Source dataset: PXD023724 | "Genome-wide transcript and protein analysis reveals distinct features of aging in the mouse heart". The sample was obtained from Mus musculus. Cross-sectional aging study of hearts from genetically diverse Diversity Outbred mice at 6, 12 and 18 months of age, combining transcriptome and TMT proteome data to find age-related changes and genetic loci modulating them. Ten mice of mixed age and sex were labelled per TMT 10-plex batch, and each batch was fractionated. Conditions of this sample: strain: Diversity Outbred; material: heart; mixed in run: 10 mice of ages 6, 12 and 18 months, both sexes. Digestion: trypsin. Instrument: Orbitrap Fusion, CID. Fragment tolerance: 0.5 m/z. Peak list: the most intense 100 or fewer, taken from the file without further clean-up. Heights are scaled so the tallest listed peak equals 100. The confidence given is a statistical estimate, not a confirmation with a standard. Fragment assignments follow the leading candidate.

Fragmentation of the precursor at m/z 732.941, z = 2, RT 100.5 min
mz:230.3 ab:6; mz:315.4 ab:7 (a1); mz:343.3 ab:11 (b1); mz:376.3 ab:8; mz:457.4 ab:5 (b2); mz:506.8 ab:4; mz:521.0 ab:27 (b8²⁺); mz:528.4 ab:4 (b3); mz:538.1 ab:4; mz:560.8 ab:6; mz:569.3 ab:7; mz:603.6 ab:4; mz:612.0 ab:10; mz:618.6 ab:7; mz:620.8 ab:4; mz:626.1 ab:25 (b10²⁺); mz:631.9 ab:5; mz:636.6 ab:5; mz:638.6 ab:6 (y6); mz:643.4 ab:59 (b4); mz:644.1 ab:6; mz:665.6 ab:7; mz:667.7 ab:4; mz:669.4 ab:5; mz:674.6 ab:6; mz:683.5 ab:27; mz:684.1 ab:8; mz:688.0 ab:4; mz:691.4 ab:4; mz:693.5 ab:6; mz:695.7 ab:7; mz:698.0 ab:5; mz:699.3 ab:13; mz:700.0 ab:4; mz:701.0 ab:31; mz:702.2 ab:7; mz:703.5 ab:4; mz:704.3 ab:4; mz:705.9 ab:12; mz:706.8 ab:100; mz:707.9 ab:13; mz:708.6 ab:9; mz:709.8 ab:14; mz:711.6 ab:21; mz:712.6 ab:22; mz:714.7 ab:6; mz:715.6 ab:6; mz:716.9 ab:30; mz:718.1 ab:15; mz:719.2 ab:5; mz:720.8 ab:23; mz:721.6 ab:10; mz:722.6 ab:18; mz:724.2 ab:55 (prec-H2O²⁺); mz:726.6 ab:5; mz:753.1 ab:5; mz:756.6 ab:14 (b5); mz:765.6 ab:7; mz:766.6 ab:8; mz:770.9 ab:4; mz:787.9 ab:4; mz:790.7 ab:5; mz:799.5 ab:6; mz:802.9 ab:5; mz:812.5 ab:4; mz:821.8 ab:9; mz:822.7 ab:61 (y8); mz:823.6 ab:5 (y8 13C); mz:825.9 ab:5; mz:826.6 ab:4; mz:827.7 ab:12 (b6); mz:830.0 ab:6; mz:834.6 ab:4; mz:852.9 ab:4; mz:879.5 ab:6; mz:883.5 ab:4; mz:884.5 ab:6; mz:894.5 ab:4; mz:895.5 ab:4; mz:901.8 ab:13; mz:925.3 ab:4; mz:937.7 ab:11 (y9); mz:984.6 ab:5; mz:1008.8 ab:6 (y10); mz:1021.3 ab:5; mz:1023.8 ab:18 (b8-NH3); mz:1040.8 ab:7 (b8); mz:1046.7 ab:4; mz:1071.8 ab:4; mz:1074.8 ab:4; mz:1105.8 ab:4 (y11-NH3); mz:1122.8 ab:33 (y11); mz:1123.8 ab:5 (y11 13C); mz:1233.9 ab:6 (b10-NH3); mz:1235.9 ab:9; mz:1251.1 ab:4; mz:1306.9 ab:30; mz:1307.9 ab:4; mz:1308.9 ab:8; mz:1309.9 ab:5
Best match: (+229.16)-INADIAGRPLPV (confidence 99%)
Chemical formula: C63[13C]4H114N17[15N]O18
Calculated monoisotopic mass: 1463.8663 Da
Explained intensity: 34%
Backbone bonds with an ion: 8 of 11
Source protein: Titin (Ttn, A2ASS6)
Protein's organism: Mus musculus
Measured neutral mass: 1463.867 Da
Cleavage: one end was not made by the enzyme
Residues whose order the peaks leave open: G7-R8, P9-L10, P11-V12